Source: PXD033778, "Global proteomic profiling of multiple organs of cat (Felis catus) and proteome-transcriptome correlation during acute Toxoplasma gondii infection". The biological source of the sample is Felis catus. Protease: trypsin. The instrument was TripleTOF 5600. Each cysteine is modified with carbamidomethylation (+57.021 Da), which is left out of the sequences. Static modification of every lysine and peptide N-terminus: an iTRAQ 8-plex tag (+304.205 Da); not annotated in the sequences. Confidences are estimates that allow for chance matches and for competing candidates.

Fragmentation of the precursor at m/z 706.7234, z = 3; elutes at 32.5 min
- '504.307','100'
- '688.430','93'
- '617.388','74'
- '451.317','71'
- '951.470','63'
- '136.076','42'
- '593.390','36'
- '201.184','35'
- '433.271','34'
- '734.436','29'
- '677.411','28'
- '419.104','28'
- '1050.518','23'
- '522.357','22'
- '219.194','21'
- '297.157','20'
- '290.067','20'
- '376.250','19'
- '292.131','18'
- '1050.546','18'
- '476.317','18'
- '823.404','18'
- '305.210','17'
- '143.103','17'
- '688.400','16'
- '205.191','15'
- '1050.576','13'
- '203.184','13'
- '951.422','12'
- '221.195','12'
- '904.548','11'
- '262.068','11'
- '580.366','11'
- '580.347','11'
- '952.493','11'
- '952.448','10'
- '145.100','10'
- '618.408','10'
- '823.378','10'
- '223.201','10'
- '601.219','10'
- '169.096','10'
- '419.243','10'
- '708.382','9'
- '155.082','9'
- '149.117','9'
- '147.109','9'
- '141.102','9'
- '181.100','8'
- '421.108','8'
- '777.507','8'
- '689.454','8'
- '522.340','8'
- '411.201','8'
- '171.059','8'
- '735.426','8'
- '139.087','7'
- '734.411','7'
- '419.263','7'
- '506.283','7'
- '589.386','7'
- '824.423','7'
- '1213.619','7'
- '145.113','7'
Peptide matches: {"NSTTDQVYQAIAAK": "confident"}
Calculated monoisotopic mass: 2117.1578 Da
Mass error: -4.5 ppm
Intensity explained: 27%
Source protein: Sorting nexin 27 (SNX27, A0ABI7Z9V8)
Protein positions: 353-366
Precursor neutral mass: 2117.148 Da
Ions assigned: 451.317 [y1], 951.470 [b6], 136.076 [Imm-Y], 593.390 [y3], 522.357 [y2], 1050.546 [b7], 823.404 [b5], 305.210 [tag ion], 708.382 [b4], 777.507 [y5], 689.454 [y4-NH3], 419.263 [b1], 506.283 [b2], 1213.619 [b8]